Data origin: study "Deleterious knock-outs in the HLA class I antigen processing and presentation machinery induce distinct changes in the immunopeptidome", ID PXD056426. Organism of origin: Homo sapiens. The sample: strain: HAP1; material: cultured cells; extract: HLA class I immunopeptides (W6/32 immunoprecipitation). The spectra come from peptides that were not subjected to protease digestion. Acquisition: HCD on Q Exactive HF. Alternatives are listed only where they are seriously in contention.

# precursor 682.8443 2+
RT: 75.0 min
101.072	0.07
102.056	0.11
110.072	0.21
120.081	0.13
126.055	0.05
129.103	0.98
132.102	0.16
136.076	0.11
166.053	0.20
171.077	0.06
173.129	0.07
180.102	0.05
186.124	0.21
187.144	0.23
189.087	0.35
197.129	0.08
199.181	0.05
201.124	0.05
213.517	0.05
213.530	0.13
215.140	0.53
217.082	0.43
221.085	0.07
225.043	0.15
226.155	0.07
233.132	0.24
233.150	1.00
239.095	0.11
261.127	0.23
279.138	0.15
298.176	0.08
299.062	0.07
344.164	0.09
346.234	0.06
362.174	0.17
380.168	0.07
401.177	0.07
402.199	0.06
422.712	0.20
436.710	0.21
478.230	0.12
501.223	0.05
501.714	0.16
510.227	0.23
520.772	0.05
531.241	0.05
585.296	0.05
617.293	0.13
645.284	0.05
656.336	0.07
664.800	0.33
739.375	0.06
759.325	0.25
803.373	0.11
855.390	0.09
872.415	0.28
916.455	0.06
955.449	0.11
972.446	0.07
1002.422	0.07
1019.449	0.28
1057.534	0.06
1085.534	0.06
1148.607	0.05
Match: SEGKENNIM(ox)ITL (0.99)
Monoisotopic mass: 1363.6653 Da | Error: +6.4 ppm | Share of listed intensity explained: 56% | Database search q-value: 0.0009 | From protein: STE20-like serine/threonine-protein kinase (SLK, Q9H2G2) | Location: 448-459 | Taxon: Homo sapiens | Neutral mass: 1363.674 Da
Annotated peaks: 102.056 immonium E, 132.102 y1, 186.124 int GK, 189.087 a2, 215.140 y2-H2O, 217.082 b2, 233.132 int IM(ox)-CO, 233.150 y2, 261.127 int IM(ox), 344.164 int M(ox)IT-H2O, 346.234 y3, 362.174 int M(ox)IT, 380.168 b7²⁺, 402.199 b4, 436.710 b8²⁺, 501.223 b9-H2O²⁺, 501.714 b9-NH3²⁺, 510.227 b9²⁺, 531.241 b5, 617.293 b11²⁺, 645.284 b6, 759.325 b7, 855.390 b8-NH3, 872.415 b8, 955.449 b9-CH4SO, 1002.422 b9-NH3, 1019.449 b9, 1148.607 y10